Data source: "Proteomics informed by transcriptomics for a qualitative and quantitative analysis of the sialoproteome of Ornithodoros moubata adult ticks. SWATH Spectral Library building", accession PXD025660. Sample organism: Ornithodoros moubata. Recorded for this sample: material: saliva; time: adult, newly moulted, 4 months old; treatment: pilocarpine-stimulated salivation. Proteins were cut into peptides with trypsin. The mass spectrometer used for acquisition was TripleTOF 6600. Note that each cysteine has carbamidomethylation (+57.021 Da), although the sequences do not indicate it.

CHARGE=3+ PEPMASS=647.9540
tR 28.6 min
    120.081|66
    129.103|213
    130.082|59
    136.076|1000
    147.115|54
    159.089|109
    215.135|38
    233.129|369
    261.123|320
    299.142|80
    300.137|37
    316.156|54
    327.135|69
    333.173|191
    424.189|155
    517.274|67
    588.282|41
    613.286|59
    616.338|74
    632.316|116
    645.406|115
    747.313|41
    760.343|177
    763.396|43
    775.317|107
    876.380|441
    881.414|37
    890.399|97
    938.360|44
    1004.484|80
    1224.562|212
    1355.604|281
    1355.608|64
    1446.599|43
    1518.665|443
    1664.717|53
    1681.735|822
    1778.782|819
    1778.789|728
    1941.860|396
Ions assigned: 147.12: y1; 632.32: y5; 876.38: y7; 1004.48: y8; 1224.56: y10; 1355.60: y11; 1518.67: y12; 1681.74: y13; 1778.78: y14; 261.12: b2; 424.19: b3; 775.32: b6; 938.36: b7; 129.10: y1-18; 1664.72: y13-17; 233.13: a2; 747.31: a6; 1941.86: precursor; 299.14: internal-YY-28; 327.14: internal-YY; 136.08: imm Y; 159.09: imm W
Hits:
- YPYYMGYKDEGNQWK: secure, 99%
Modifications: none
Chemical formula: C91H120N20O26S
Calculated monoisotopic mass: 1940.8403 Da
Mass error: -0.1 ppm
Explained intensity: 76%
Species: Ornithodoros moubata
Observed mass: 1940.840 Da
Residues whose order the peaks leave open: D9-E10, G11-W14